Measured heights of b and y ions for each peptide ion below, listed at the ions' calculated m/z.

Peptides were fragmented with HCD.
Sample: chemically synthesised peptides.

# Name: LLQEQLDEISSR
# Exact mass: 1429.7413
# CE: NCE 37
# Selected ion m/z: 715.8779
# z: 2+
peak(175.119, 280) "y1"
peak(227.175, 360) "b2"
peak(262.151, 160) "y2"
peak(349.183, 609) "y3"
peak(355.234, 220) "b3"
peak(462.267, 539) "y4"
peak(484.277, 80) "b4"
peak(591.310, 999) "y5"
peak(612.335, 20) "b5"
peak(706.337, 859) "y6"
peak(819.421, 659) "y7"
peak(947.479, 539) "y8"
peak(1076.522, 669) "y9"
peak(1204.580, 300) "y10"
peak(1317.664, 40) "y11"

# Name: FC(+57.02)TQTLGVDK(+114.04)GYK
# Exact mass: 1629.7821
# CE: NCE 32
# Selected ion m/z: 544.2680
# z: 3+
peak(147.113, 120) "y1"
peak(308.106, 240) "b2"
peak(310.176, 60) "y2"
peak(362.685, 30) "y5 2+"
peak(367.198, 220) "y3"
peak(409.154, 90) "b3"
peak(412.219, 80) "y6 2+"
peak(440.730, 50) "y7 2+"
peak(497.272, 30) "y8 2+"
peak(537.213, 120) "b4"
peak(609.336, 300) "y4"
peak(638.260, 270) "b5"
peak(662.349, 20) "y11 2+"
peak(724.362, 569) "y5"
peak(742.364, 10) "y12 2+"
peak(808.366, 40) "b7"
peak(823.431, 230) "y6"
peak(880.452, 999) "y7"
peak(993.536, 140) "y8"
peak(1094.584, 120) "y9"
peak(1222.643, 10) "y10"

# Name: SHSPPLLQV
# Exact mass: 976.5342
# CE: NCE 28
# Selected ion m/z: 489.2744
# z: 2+
peak(118.086, 70) "y1"
peak(225.098, 70) "b2"
peak(246.145, 190) "y2"
peak(253.622, 80) "b5 2+"
peak(310.164, 60) "b6 2+"
peak(312.130, 90) "b3"
peak(359.229, 30) "y3"
peak(366.706, 150) "b7 2+"
peak(409.183, 40) "b4"
peak(430.735, 30) "b8 2+"
peak(506.236, 50) "b5"
peak(619.320, 999) "b6"
peak(666.419, 10) "y6"
peak(732.404, 509) "b7"
peak(860.462, 100) "b8"

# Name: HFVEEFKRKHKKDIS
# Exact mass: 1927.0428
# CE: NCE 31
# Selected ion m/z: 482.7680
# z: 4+
peak(106.050, 538) "y1"
peak(110.071, 730) "imm. H"
peak(285.135, 384) "b2"
peak(364.208, 77) "y6 2+"
peak(384.203, 154) "b3"
peak(429.595, 461) "y10 3+"
peak(462.256, 77) "y4"
peak(472.609, 115) "y11 3+"
peak(489.605, 77) "b11 3+"
peak(506.307, 77) "y8 2+"
peak(513.246, 230) "b4"
peak(532.304, 115) "b12 3+"
peak(548.646, 230) "y13 3+"
peak(570.354, 154) "y9 2+"
peak(570.646, 577) "b13 3+"
peak(590.351, 115) "y5"
peak(597.669, 384) "y14 3+"
peak(601.327, 115) "b9 2+"
peak(608.341, 999) "b14 3+"
peak(642.288, 230) "b5"
peak(643.888, 154) "y10 2+"
peak(708.410, 115) "y11 2+"
peak(772.931, 192) "y12 2+"
peak(822.465, 38) "y13 2+"

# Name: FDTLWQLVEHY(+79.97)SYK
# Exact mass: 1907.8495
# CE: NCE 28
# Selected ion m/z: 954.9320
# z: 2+
peak(147.113, 110) "y1"
peak(364.150, 739) "b3"
peak(640.238, 210) "y4"
peak(663.314, 180) "b5"
peak(716.818, 280) "y10 2+"
peak(773.361, 220) "y11 2+"
peak(777.297, 250) "y5"
peak(823.884, 260) "y12 2+"
peak(906.339, 519) "y6"
peak(1005.408, 749) "y7"
peak(1118.492, 879) "y8"
peak(1246.550, 180) "y9"
peak(1432.630, 999) "y10"

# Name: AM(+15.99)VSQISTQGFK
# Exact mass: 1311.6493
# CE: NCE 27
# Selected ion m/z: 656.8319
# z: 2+
peak(147.113, 60) "y1"
peak(219.080, 989) "b2"
peak(294.181, 30) "y2"
peak(318.148, 340) "b3"
peak(351.203, 130) "y3"
peak(405.180, 120) "b4"
peak(479.261, 60) "y4"
peak(533.239, 80) "b5"
peak(547.796, 30) "y10 2+"
peak(580.309, 110) "y5"
peak(621.313, 70) "y11 2+"
peak(646.323, 100) "b6"
peak(667.341, 569) "y6"
peak(733.355, 20) "b7"
peak(780.425, 430) "y7"
peak(908.484, 320) "y8"
peak(995.516, 999) "y9"
peak(1094.584, 859) "y10"